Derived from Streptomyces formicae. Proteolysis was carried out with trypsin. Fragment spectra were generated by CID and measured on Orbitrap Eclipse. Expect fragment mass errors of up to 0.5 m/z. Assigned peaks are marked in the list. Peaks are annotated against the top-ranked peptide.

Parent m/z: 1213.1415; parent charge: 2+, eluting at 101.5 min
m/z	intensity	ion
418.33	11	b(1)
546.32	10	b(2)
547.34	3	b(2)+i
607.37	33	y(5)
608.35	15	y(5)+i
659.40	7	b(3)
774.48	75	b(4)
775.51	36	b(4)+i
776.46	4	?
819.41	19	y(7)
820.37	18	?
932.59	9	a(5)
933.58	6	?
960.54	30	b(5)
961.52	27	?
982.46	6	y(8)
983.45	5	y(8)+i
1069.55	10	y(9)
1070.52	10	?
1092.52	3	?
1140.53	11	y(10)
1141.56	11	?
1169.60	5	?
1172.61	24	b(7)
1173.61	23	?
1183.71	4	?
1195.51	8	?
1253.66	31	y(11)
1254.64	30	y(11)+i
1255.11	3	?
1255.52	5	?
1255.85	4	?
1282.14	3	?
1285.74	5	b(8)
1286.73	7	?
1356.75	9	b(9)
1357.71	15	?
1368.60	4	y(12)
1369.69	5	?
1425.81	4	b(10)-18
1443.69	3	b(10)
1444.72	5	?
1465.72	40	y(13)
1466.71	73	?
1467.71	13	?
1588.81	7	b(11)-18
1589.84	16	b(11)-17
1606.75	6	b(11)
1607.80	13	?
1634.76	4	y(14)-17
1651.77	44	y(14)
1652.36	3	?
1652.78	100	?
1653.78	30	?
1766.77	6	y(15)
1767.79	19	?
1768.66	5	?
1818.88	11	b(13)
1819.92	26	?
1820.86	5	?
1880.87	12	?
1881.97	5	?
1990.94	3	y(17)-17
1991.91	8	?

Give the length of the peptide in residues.
A total of 18 residues.

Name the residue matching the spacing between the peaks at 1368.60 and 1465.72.
The residue matching the gap of 97.12 is proline (P), residue mass 97.05.

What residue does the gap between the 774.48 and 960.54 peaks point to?
Observed difference: 186.06. Matching residue: tryptophan (W). Residue mass: 186.08.

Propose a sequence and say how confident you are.
(+304.21)-LQLDWPDLASYPDYGLVR, 0.99

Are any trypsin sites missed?
None.

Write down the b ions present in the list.
b1, b2, b3, b4, b5, b7, b8, b9, b10, b11 and b13.

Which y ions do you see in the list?
y5, y7, y8, y9, y10, y11, y12, y13, y14 and y15.